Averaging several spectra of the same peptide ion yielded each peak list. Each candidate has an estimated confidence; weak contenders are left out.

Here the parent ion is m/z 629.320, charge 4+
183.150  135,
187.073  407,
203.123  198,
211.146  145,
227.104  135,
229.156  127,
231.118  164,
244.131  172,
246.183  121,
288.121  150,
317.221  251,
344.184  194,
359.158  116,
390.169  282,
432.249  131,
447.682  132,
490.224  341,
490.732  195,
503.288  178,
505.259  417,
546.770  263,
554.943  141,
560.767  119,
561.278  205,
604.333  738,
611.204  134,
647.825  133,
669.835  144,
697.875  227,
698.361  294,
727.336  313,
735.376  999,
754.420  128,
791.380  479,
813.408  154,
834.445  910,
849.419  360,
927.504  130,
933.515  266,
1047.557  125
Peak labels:
246.183: y2
317.221: y3
432.249: y4
503.288: y5
604.333: y6
735.376: y7
834.445: y8
933.515: y9
697.875: y13²⁺
754.420: y14²⁺
187.073: b2
288.121: b3
791.380: b15²⁺
229.156: y2-NH3
203.123: int VM-CO
231.118: int VM
244.131: int DK
359.158: int TADA
Peptide candidates:
1. DATGIDPVSLIAFDKVVMTADAVK and a potassium ion in place of a proton (+37.956 Da), position not fixed by the fragments	99%
Species: Escherichia coli

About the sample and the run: Sample source (organism): Escherichia coli. Which fragmentation method? HCD.